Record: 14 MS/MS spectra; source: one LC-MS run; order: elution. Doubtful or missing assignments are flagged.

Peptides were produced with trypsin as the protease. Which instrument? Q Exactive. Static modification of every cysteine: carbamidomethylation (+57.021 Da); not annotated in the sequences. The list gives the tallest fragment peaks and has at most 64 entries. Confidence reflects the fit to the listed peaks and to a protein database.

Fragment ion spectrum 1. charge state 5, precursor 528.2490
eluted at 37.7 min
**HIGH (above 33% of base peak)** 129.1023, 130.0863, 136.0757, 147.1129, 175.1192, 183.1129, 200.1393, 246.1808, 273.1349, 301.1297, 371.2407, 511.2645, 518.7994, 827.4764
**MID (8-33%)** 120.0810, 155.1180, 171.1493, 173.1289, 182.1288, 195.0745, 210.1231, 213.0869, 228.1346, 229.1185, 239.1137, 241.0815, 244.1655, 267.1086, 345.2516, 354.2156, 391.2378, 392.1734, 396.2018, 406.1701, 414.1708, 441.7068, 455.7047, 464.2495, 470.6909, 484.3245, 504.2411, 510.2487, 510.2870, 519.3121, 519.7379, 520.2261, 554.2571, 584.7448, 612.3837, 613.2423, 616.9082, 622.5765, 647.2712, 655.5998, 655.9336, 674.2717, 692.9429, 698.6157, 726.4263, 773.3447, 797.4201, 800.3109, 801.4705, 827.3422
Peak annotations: 129.1023: a2, 130.0863: y1-NH3, 147.1129: y1, 173.1289: y3^2+, 246.1808: y2, 345.2516: y3, 455.7047: b8^2+, 520.2261: b9^2+, 584.7448: b10^2+, 655.5998: b17^3+, 655.9336: b17^3+ 13C, 773.3447: b7, 801.4705: y7
Sequence: VGDRDTEHEEGNEETHEVEVVVK picked at isotope +1
Conf.: 0.90
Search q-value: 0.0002
Residues the ladder does not order: V1-E7, G11-H16, V18-V20

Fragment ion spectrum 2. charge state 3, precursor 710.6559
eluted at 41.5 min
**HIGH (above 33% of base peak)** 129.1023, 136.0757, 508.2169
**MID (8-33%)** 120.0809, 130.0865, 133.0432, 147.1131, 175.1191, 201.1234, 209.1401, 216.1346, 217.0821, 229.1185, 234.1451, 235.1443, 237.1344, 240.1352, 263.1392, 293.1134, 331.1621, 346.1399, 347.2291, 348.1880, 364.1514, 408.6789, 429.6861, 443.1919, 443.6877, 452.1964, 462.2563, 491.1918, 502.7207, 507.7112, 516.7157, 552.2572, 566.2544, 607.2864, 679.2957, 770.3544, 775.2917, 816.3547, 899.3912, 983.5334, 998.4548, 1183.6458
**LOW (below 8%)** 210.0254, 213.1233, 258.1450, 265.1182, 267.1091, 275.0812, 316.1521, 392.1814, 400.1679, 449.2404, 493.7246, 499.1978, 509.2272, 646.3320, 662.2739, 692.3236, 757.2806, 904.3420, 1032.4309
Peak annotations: 129.1023: y1-H2O, 130.0865: y1-NH3, 133.0432: immonium C(cam), 136.0757: immonium Y, 147.1131: y1, 201.1234: EV-CO internal, 216.1346: y2-H2O, 217.0821: SE internal, 229.1185: EV internal, 234.1451: y2, 235.1443: YV-CO internal, 240.1352: b2-H2O, 258.1450: b2, 263.1392: YV internal, 265.1182: EY-CO internal, 267.1091: EH internal, 275.0812: CN internal, 293.1134: EY internal, 316.1521: SEV internal, 331.1621: y3-NH3, 348.1880: y3, 392.1814: VEY internal, 400.1679: b6-NH3^2+, 408.6789: b6^2+, 443.1919: b7-H2O^2+, 443.6877: b7-NH3^2+, 452.1964: b7^2+, 491.1918: y4-NH3, 507.7112: b8-H2O^2+, 508.2169: y4, 516.7157: b8^2+, 566.2544: b9^2+, 607.2864: y5, 662.2739: b5-NH3, 679.2957: b5, 770.3544: y6, 816.3547: b6, 899.3912: y7, 998.4548: y8, 1032.4309: b8
Sequence: KEEYEHSEVVEYVCNSK picked at isotope +1
Conf.: 0.99
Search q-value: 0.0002
Residues the ladder does not order: K1-E2, E3-E5

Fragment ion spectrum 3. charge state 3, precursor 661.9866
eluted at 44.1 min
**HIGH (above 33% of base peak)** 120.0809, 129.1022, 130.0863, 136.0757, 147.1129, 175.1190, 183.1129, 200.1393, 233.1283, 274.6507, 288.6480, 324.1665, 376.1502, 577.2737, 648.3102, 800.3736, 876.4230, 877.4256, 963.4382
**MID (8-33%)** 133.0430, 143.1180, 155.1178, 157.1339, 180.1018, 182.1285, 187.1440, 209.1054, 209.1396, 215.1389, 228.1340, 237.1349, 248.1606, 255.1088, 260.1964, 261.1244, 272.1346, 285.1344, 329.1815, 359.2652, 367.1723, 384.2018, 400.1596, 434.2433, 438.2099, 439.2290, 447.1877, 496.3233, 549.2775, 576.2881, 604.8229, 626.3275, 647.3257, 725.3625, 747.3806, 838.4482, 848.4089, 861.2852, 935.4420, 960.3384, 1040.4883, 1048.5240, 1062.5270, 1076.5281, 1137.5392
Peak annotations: 120.0809: immonium F, 129.1022: y1-H2O, 130.0863: y1-NH3, 133.0430: immonium C(cam), 147.1129: y1, 200.1393: a2, 228.1340: b2, 260.1964: y2, 288.6480: b5-H2O^2+, 324.1665: b6-H2O^2+, 329.1815: b3, 359.2652: y3, 367.1723: TQH internal, 384.2018: FHV internal, 400.1596: DFH internal, 438.2099: TQHA internal, 439.2290: b4-H2O, 496.3233: y4, 576.2881: b5-H2O, 577.2737: b5-NH3, 647.3257: b6-H2O, 648.3102: b6-NH3, 747.3806: b7-NH3, 876.4230: b8-NH3, 877.4256: b8-NH3 13C
Sequence: QVTQHAVEGDCDFHVLK picked at isotope +1
Conf.: 0.90
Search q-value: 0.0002
Residues the ladder does not order: Q1-V2, Q4-F13

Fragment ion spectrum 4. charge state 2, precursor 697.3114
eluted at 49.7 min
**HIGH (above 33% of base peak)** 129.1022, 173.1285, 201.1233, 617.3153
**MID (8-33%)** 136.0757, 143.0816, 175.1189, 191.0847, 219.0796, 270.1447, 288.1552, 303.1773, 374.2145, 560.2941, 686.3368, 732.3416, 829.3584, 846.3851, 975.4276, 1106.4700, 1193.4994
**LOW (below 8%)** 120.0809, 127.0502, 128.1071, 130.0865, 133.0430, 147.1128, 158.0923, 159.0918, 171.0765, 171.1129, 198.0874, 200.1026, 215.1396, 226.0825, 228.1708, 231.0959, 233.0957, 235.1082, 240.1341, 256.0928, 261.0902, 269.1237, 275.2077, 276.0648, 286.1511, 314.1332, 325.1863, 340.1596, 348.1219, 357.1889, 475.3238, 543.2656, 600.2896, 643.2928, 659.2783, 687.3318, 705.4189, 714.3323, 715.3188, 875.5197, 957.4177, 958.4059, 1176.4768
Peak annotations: 158.0923: y1-NH3, 159.0918: immonium W, 173.1285: a2, 175.1189: y1, 191.0847: SM-CO internal, 200.1026: AQ internal, 201.1233: b2, 219.0796: SM internal, 233.0957: ME-CO internal, 261.0902: ME internal, 270.1447: b3-H2O, 286.1511: y2-NH3, 288.1552: b3, 303.1773: y2, 348.1219: SME internal, 357.1889: y3-NH3, 374.2145: y3, 543.2656: y4-NH3, 560.2941: y4, 600.2896: y5-NH3, 617.3153: y5, 715.3188: y6-NH3, 732.3416: y6, 829.3584: y7-NH3, 846.3851: y7, 957.4177: y8-H2O, 958.4059: y8-NH3, 975.4276: y8, 1106.4700: y9, 1176.4768: y10-NH3, 1193.4994: y10
Sequence: SLSMENN(deam)GWAQR
Conf.: 0.99
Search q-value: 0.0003
Residues the ladder does not order: S1-L2

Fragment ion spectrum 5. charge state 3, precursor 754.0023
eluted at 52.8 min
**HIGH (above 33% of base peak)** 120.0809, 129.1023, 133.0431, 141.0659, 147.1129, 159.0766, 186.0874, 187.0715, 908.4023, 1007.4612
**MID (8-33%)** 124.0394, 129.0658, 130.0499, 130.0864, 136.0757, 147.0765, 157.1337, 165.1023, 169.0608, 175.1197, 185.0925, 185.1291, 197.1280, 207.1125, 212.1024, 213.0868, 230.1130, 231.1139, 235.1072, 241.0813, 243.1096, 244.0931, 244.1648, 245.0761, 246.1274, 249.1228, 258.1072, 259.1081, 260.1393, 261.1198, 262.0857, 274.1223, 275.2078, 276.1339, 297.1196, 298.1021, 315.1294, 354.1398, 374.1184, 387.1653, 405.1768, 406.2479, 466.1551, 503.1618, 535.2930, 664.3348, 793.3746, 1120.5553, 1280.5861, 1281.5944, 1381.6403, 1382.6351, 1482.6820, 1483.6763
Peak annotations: 120.0809: immonium F, 129.1023: y1-H2O, 130.0864: y1-NH3, 133.0431: immonium C(cam), 147.1129: y1, 159.0766: a2, 169.0608: b2-H2O, 186.0874: GQ internal, 187.0715: b2, 212.1024: QT-H2O internal, 230.1130: QT internal, 244.0931: b3, 245.0761: DE internal, 246.1274: CL-CO internal, 258.1072: QE internal, 262.0857: TC internal, 274.1223: CL internal, 275.2078: y2, 276.1339: FQ internal, 297.1196: EGQ-H2O internal, 315.1294: EGQ internal, 354.1398: b4-H2O, 374.1184: DEE internal, 387.1653: QEF-H2O internal, 405.1768: QEF internal, 406.2479: y3, 503.1618: DEEE internal, 535.2930: y4, 664.3348: y5, 793.3746: y6, 908.4023: y7, 1120.5553: y9, 1280.5861: y10, 1281.5944: y10 13C, 1381.6403: y11, 1382.6351: y11 13C, 1482.6820: y12, 1483.6763: y12 13C
Sequence: GEGQEFQTTCLVDEEEMKK picked at isotope +2
Conf.: 0.85
Other possibilities: GEGQEFQ(deam)TTCLVDEEEMKK picked at isotope +1 (0.10)
Deamidation and a 13C precursor both add about 1 Da.
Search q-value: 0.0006
Residues the ladder does not order: G1-E2, Q4-Q7, L11-V12

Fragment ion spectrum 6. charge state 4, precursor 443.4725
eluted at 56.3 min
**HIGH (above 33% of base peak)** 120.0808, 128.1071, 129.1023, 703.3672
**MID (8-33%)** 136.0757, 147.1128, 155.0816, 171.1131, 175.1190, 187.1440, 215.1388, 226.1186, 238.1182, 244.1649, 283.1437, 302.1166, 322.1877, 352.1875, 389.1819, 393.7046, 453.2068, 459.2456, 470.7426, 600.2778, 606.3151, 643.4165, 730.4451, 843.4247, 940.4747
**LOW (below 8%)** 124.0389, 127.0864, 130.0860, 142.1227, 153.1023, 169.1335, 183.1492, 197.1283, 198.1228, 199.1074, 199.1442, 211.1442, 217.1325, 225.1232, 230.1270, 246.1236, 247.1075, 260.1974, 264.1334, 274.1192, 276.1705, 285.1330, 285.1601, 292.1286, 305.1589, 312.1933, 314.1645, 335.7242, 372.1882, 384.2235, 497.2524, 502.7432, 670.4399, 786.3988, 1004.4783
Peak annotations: 120.0808: immonium F, 136.0757: immonium Y, 171.1131: a2, 175.1190: y1, 199.1074: b2, 230.1270: y3^2+, 302.1166: PGM(ox) internal, 305.1589: y2-NH3, 322.1877: y2, 352.1875: y5^2+, 389.1819: PQY internal, 459.2456: y3, 470.7426: y8-CH4SO^2+, 502.7432: y8^2+, 606.3151: y4, 703.3672: y5, 843.4247: y7-CH4SO, 940.4747: y8-CH4SO, 1004.4783: y8
Sequence: TPQYFKPGM(ox)PFHFR picked at isotope +2
Conf.: 0.85
Other possibilities: TPQYFKP(ox)GMPFHFR picked at isotope +2 (0.10)
Same sequence; the site is what is uncertain.
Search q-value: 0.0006
Residues the ladder does not order: T1-P2, Q3-K6, P7-M9

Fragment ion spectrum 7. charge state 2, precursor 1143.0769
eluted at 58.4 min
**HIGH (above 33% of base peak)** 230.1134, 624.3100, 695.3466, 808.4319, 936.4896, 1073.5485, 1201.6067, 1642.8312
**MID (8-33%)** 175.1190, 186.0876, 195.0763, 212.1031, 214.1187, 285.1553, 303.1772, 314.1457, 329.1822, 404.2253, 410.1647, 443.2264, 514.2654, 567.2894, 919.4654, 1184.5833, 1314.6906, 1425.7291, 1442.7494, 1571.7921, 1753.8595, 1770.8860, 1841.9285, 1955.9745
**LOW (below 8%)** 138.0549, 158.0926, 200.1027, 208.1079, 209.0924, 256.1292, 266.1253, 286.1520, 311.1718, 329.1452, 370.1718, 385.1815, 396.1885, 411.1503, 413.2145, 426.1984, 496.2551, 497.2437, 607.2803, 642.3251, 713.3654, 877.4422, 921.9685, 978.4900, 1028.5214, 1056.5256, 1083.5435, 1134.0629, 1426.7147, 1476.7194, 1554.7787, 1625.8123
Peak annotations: 158.0926: y1-NH3, 175.1190: y1, 186.0876: NA internal, 200.1027: AQ internal, 212.1031: b2-H2O, 214.1187: VN internal, 230.1134: b2, 266.1253: QH internal, 285.1553: VNA internal, 286.1520: y2-NH3, 303.1772: y2, 311.1718: b3-H2O, 314.1457: NAQ internal, 329.1452: QAE internal, 329.1822: b3, 385.1815: NAQA internal, 404.2253: y3, 413.2145: QVNA internal, 426.1984: b4-NH3, 443.2264: b4, 496.2551: b5-H2O, 514.2654: b5, 567.2894: y4, 607.2803: y5-NH3, 624.3100: y5, 642.3251: b6, 695.3466: y6, 808.4319: y7, 877.4422: y15-NH3^2+, 919.4654: y8-NH3, 936.4896: y8, 978.4900: y17^2+, 1056.5256: y9-NH3, 1073.5485: y9, 1083.5435: b10, 1134.0629: p-NH3^2+, 1184.5833: y10-NH3, 1201.6067: y10, 1314.6906: y11, 1425.7291: y12-NH3, 1442.7494: y12, 1476.7194: b13, 1554.7787: y13-NH3, 1571.7921: y13, 1625.8123: y14-NH3, 1642.8312: y14, 1753.8595: y15-NH3, 1770.8860: y15, 1841.9285: y16, 1955.9745: y17
Sequence: TQVNAQAEQLQHQLAGYTQR picked at isotope +1
Conf.: 0.99
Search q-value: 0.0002
Residues the ladder does not order: T1-Q2

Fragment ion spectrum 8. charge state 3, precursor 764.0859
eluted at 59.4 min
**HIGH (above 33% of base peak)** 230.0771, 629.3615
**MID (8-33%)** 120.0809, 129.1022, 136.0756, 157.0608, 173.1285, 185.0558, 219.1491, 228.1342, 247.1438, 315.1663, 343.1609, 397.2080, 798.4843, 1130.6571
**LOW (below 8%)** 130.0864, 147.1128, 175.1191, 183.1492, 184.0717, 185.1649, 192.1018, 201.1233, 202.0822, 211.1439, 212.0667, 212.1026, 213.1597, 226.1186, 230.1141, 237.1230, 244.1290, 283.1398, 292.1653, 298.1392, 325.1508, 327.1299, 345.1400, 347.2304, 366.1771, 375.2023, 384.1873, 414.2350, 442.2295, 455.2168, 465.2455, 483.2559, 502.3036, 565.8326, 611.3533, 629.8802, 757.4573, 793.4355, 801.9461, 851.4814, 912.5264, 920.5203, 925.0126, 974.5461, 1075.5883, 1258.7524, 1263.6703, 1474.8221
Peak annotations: 120.0809: immonium F, 129.1022: y1-H2O, 130.0864: y1-NH3, 136.0756: immonium Y, 147.1128: y1, 173.1285: TV-CO internal, 183.1492: PI-CO internal, 185.1649: LV-CO internal, 201.1233: TV internal, 202.0822: a2, 211.1439: PI internal, 212.0667: b2-H2O, 212.1026: QT-H2O internal, 213.1597: LV internal, 219.1491: VF-CO internal, 228.1342: VQ internal, 230.0771: b2, 230.1141: QT internal, 244.1290: DK internal, 247.1438: VF internal, 283.1398: PGQ internal, 292.1653: YK internal, 315.1663: a3, 325.1508: b3-H2O, 327.1299: QTD-H2O internal, 343.1609: b3, 345.1400: QTD internal, 347.2304: y3, 375.2023: FVQ internal, 384.1873: PGQT internal, 414.2350: a4, 442.2295: b4, 483.2559: PGQTV internal, 502.3036: KPIY internal, 565.8326: y10^2+, 611.3533: y6-H2O, 629.3615: y6, 629.8802: y11^2+, 757.4573: y7, 793.4355: y14-NH3^2+, 801.9461: y14^2+, 851.4814: y15^2+, 920.5203: y8, 925.0126: y16^2+, 974.5461: y17^2+, 1130.6571: y10, 1258.7524: y11, 1474.8221: y13
Sequence: NN(deam)LVFVQTDKPIYKPGQTVK
Conf.: 0.60
Other possibilities: N(deam)NLVFVQTDKPIYKPGQTVK (0.35)
Same sequence; the site is what is uncertain.

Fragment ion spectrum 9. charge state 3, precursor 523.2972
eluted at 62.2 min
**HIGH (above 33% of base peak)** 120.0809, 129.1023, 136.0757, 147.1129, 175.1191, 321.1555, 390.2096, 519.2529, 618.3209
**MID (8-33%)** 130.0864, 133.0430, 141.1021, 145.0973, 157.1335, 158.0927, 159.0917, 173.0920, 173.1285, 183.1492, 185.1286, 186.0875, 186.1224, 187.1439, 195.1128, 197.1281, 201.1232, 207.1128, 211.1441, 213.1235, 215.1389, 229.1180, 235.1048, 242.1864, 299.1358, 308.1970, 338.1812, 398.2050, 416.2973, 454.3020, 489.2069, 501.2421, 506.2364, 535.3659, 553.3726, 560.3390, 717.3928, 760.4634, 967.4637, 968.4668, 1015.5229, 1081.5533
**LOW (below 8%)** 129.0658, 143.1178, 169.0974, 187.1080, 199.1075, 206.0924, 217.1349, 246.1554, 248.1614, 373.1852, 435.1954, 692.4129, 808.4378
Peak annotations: 158.0927: y1-NH3, 175.1191: y1, 185.1286: a2, 195.1128: b2-H2O, 213.1235: b2, 246.1554: y2, 299.1358: PSN internal, 308.1970: b3-H2O, 373.1852: y4-NH3, 390.2096: y4, 398.2050: VPSN internal, 454.3020: b4, 501.2421: y5-H2O, 519.2529: y5, 535.3659: b5-H2O, 553.3726: b5, 618.3209: y6, 717.3928: y7, 1015.5229: y10
Sequence: (+26)-VSLKVPSNVVEGSAR
Conf.: 0.85
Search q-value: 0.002
Residues the ladder does not order: V1-S2, L3-K4, P6-N8, G12-S13

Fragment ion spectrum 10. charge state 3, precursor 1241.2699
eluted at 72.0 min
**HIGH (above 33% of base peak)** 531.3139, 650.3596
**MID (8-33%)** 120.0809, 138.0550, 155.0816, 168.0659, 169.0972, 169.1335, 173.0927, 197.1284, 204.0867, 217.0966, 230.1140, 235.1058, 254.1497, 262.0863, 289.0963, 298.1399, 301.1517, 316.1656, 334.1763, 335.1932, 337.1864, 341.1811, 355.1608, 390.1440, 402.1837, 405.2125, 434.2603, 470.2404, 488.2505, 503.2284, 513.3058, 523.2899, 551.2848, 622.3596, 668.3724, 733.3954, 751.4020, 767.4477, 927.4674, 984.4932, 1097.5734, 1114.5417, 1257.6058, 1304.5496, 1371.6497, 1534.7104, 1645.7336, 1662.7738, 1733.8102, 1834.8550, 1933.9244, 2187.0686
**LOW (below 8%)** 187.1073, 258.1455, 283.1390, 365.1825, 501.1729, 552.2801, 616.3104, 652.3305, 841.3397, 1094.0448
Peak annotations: 120.0809: immonium F, 155.0816: GP internal, 169.0972: PA internal, 169.1335: PV-CO internal, 173.0927: AT internal, 187.1073: SV internal, 197.1284: PV internal, 217.0966: b2-H2O, 230.1140: TQ internal, 235.1058: b2, 254.1497: GPV internal, 258.1455: SVA internal, 262.0863: TC internal, 283.1390: ATQ-H2O internal, 289.0963: CQ internal, 298.1399: PAE internal, 301.1517: ATQ internal, 316.1656: b3-H2O, 334.1763: b3, 335.1932: y3, 355.1608: PAEG internal, 390.1440: QTC internal, 405.2125: b4, 434.2603: y4, 488.2505: b5-H2O, 503.2284: TCQI internal, 513.3058: y5-H2O, 531.3139: y5, 551.2848: PAEGPV internal, 616.3104: b6-H2O, 650.3596: y6-H2O, 668.3724: y6, 767.4477: y7, 927.4674: y8, 984.4932: y9, 1094.0448: y20^2+, 1097.5734: y10, 1257.6058: y11, 1371.6497: y12, 1534.7104: b14, 1645.7336: y14-NH3, 1662.7738: y14, 1733.8102: y15, 1834.8550: y16, 1933.9244: y17, 2187.0686: b21
Sequence: FSVATQTCQITPAEGPVVTAQYNCLGCVHPVSTK picked at isotope +1
Conf.: 0.98
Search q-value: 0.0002
Residues the ladder does not order: F1-S2, T5-E14, G15-V17, S32-K34

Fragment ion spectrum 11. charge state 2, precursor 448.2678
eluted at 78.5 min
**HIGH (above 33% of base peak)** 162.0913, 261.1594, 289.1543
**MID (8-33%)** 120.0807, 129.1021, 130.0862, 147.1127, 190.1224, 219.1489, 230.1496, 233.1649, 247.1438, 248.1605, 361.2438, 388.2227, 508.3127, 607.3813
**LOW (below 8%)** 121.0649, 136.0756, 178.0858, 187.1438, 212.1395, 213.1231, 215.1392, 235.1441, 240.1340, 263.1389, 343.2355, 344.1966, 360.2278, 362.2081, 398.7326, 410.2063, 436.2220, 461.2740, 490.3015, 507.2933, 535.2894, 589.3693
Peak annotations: 120.0807: immonium F, 129.1021: y1-H2O, 130.0862: y1-NH3, 136.0756: immonium Y, 147.1127: y1, 187.1438: LT-CO internal, 215.1392: LT internal, 219.1489: VF-CO internal, 230.1496: y2-H2O, 235.1441: YV-CO internal, 247.1438: VF internal, 248.1605: y2, 261.1594: a2, 263.1389: YV internal, 289.1543: b2, 343.2355: y3-H2O, 344.1966: FLT-H2O internal, 360.2278: a3, 361.2438: y3, 362.2081: FLT internal, 388.2227: b3, 410.2063: YVF internal, 461.2740: VFLT internal, 490.3015: y4-H2O, 507.2933: a4, 508.3127: y4, 535.2894: b4, 589.3693: y5-H2O, 607.3813: y5
Sequence: (+26)-VYVFLTK
Conf.: 0.85
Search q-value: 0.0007
Residues the ladder does not order: V1-Y2

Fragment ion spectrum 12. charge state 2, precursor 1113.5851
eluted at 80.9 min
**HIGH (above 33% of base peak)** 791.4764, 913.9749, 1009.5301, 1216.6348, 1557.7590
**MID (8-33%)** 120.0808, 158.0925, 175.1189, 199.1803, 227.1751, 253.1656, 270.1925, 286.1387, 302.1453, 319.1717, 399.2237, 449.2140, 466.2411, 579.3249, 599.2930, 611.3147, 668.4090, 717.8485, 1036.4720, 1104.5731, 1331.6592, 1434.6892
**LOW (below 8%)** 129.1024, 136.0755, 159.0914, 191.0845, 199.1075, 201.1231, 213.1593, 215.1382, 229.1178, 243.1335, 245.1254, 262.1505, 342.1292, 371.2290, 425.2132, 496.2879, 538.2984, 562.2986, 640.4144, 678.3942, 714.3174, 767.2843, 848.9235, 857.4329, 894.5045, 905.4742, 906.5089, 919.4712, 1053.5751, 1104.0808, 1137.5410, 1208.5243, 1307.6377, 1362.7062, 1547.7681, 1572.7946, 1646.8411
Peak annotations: 120.0808: immonium F, 136.0755: immonium Y, 158.0925: y1-NH3, 175.1189: y1, 199.1803: a2, 201.1231: DI-CO internal, 213.1593: LV internal, 227.1751: b2, 229.1178: DI internal, 245.1254: y2-NH3, 262.1505: y2, 270.1925: IR internal, 286.1387: LGD internal, 302.1453: y3-NH3, 319.1717: y3, 342.1292: PED internal, 371.2290: a4, 399.2237: b4, 449.2140: y4-NH3, 466.2411: y4, 496.2879: IRPE internal, 562.2986: y5-NH3, 579.3249: y5, 640.4144: a6, 668.4090: b6, 678.3942: y6, 717.8485: b12^2+, 767.2843: PEDYFD internal, 791.4764: y7, 848.9235: y14-NH3^2+, 857.4329: y14^2+, 894.5045: b8, 906.5089: y8, 913.9749: y15^2+, 1009.5301: b9, 1053.5751: y9, 1104.0808: p-H2O^2+, 1104.5731: p-NH3^2+, 1216.6348: y10, 1331.6592: y11, 1434.6892: b12, 1547.7681: b13, 1557.7590: y13, 1646.8411: b14
Sequence: ILGDIRPEDYFDLVLFGSR picked at isotope +1
Conf.: 0.99
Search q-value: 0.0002
Residues the ladder does not order: G3-D4, P7-E8

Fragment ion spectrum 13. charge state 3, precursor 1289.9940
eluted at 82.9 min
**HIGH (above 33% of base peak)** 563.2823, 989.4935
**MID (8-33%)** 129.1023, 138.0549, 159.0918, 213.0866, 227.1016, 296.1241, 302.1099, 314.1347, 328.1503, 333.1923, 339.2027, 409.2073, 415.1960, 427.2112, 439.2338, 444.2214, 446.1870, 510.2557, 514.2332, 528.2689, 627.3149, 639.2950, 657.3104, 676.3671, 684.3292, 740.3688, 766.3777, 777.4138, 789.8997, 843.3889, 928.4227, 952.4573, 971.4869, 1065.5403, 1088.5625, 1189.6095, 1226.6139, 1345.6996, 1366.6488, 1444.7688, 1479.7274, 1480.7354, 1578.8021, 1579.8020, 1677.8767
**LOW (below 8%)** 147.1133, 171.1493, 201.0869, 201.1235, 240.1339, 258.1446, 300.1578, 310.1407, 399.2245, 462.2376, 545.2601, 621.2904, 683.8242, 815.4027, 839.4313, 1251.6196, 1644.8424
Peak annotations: 129.1023: y1-H2O, 147.1133: y1, 159.0918: immonium W, 201.0869: AE internal, 201.1235: VT internal, 213.0866: PD internal, 227.1016: PE internal, 240.1339: GVT-H2O internal, 258.1446: GVT internal, 296.1241: PDT-H2O internal, 300.1578: VAE internal, 310.1407: PET-H2O internal, 314.1347: PDT internal, 328.1503: PET internal, 333.1923: y2, 399.2245: VAEV internal, 415.1960: IWD internal, 439.2338: b3, 444.2214: y3-H2O, 462.2376: y3, 514.2332: PETW internal, 528.2689: PDTIT internal, 563.2823: y4, 627.3149: PETWI internal, 657.3104: PDTITE internal, 676.3671: y5, 683.8242: b10^2+, 684.3292: b10^2+ 13C, 740.3688: b11^2+, 766.3777: b6, 777.4138: y6, 789.8997: b12^2+, 839.4313: b13^2+, 952.4573: b7, 971.4869: y8-H2O, 989.4935: y8, 1065.5403: b8, 1088.5625: y9, 1189.6095: y10, 1251.6196: b9, 1345.6996: y12, 1366.6488: b10, 1444.7688: y13, 1479.7274: b11, 1480.7354: b11 13C, 1578.8021: b12, 1579.8020: b12 13C, 1644.8424: y15, 1677.8767: b13
Sequence: KYFPETWIWDLVVVDSSGVAEVGVTVPDTITEWK picked at isotope +2
Conf.: 0.99
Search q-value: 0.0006
Residues the ladder does not order: K1-F3, P4-T6, V14-V19, A20-E21, G23-V24, P27-D28

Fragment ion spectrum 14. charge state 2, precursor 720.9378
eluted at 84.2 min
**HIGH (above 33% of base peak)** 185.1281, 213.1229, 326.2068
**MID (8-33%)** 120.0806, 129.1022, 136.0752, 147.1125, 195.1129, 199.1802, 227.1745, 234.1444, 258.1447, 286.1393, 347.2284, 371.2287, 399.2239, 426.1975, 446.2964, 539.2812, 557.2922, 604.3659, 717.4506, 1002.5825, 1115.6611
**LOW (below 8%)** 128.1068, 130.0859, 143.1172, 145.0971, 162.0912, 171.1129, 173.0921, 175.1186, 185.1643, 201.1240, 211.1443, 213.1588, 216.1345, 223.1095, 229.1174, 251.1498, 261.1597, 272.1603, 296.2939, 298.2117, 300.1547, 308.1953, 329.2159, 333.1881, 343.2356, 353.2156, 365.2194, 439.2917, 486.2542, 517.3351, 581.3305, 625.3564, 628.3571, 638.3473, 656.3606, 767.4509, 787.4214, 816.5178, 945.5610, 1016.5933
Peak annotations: 129.1022: y1-H2O, 130.0859: y1-NH3, 143.1172: IG-CO internal, 147.1125: y1, 171.1129: IG internal, 185.1281: a2, 185.1643: VL-CO internal, 195.1129: b2-H2O, 199.1802: LL-CO internal, 201.1240: LS internal, 213.1229: b2, 213.1588: VL internal, 216.1345: y2-H2O, 227.1745: LL internal, 229.1174: EV internal, 234.1444: y2, 258.1447: SAV internal, 272.1603: LSA internal, 286.1393: GEV internal, 298.2117: a3, 300.1547: IGE internal, 308.1953: b3-H2O, 326.2068: b3, 329.2159: y3-H2O, 347.2284: y3, 371.2287: VLSA internal, 399.2239: IGEV internal, 439.2917: b4, 446.2964: y4, 517.3351: y5, 604.3659: y6, 625.3564: b6, 717.4506: y7, 816.5178: y8, 945.5610: y9, 1002.5825: y10, 1115.6611: y11
Sequence: (ac)-GLLIGEVLSAVLSK
Conf.: 0.85
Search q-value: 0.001
Residues the ladder does not order: G1-L2